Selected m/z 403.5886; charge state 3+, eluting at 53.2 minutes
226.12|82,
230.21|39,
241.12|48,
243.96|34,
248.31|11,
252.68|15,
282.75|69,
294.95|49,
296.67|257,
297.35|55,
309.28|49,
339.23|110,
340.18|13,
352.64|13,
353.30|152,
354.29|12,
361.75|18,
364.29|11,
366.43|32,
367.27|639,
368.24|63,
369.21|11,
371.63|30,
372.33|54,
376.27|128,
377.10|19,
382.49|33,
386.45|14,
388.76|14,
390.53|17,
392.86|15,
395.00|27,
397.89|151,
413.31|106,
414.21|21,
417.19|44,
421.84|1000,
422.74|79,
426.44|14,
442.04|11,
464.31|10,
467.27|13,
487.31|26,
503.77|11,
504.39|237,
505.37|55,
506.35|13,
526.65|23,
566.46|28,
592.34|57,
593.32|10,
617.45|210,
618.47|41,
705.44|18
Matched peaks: 376.27 y1 +K(tmt) | 504.39 y2 +Q | 421.84 y6^2+ | 367.27 b1 +(tmt)-H | 353.30 b5^2+ | 487.31 y2-17 | 339.23 a1 | 397.89 precursor-18^3+ | 368.24 b1 isotope | 377.10 y1 isotope | 505.37 y2 isotope
Peptide candidates:
1) (tmt)-HGIPAQK(tmt) (confidence 0.70)
2) none of these (confidence 0.30)
Observed mass: 1207.744 Da

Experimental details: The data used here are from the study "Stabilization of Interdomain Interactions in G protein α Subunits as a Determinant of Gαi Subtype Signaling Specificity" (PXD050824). Organism: Homo sapiens. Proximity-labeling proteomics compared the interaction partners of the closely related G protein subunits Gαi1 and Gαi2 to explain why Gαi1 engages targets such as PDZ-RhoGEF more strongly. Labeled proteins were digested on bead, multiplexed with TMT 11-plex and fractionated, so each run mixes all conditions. Proteins were subjected to digestion with trypsin. The instrument in this experiment was Orbitrap Fusion; ions were fragmented by CID. The fragment scans are low resolution (about ±0.5 m/z).